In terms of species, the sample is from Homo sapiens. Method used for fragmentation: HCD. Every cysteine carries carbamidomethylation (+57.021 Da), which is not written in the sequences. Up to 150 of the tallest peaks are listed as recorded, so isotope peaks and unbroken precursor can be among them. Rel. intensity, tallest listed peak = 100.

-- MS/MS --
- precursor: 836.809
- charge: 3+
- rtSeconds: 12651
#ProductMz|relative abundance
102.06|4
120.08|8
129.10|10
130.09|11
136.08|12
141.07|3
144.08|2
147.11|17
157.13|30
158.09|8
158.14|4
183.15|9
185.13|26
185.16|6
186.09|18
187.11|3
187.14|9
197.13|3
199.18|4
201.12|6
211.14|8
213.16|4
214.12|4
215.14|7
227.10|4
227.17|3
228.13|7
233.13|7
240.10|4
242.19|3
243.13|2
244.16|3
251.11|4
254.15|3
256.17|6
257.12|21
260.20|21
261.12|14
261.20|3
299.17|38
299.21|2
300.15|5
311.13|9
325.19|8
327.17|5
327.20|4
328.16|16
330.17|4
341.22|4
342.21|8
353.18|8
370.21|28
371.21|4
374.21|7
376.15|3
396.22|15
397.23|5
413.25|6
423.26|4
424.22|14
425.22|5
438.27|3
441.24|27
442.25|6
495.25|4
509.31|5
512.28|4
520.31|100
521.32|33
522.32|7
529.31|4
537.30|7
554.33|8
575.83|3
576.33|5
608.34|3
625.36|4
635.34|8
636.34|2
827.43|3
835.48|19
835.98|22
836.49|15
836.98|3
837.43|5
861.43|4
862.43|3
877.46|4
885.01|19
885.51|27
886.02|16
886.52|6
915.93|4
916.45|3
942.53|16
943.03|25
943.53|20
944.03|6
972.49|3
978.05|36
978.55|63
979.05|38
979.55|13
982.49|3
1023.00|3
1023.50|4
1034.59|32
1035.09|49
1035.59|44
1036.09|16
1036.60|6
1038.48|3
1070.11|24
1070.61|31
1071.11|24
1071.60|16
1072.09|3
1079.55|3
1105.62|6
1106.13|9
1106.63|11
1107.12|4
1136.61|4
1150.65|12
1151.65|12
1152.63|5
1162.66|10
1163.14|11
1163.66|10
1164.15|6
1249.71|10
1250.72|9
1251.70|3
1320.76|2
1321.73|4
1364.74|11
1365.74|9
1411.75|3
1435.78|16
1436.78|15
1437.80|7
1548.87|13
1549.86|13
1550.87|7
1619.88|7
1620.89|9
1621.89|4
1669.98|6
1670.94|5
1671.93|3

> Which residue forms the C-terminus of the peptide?
Lysine, symbol K.

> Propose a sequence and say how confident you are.
ALNAALADVPELARLLEIDPYLK (very strong, 99%)

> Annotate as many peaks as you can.
y4	520.31
y17(2+)+i	978.55
y18(2+)+i	1035.09
y18(2+)+2i	1035.59
y17(2+)+2i	979.05
b3	299.17
y17(2+)	978.05
y4+i	521.32
y18(2+)	1034.59
y19(2+)+i	1070.61
a2	157.13
b4	370.21
y15(2+)+i	885.51
b5	441.24
b2	185.13
y16(2+)+i	943.03
y19(2+)+2i	1071.11
y19(2+)	1070.11
int. NAA	257.12
y2	260.20
y16(2+)+2i	943.53
y15(2+)	885.01
int. NA	186.09
y1	147.11
y16(2+)	942.53
y19(2+)+3i	1071.60
y18(2+)+3i	1036.09
y15(2+)+2i	886.02
b5-NH3	424.22
int. PY	261.12
y17(2+)+3i	979.55
imm. Y	136.08
y1-NH3	130.09
y1-H2O	129.10
int. NA-CO	158.09
a4	342.21
b4-NH3	353.18
y5	635.34
b6	554.33
int. PYL	374.21
int. EL-CO	215.14
b6-NH3	537.30
int. LN	228.13
int. PY-CO	233.13
y4+2i	522.32
y16(2+)+3i	944.03
y20(2+)	1105.62
a5	413.25
y15(2+)+3i	886.52
int. AAL	256.17
b5-NH3+i	425.22
int. LAD	300.15
b4+i	371.21
int. LL-CO	199.18
int. AALA	327.20
int. PE	227.10
y7	877.46
b7	625.36
a2+i	158.14
imm. E	102.06
y3	423.26
int. LL	227.17
int. VP	197.13
b7-NH3	608.34
y2-H2O	242.19
int. DPY	376.15
y2+i	261.20
int. EL	243.13
y5+i	636.34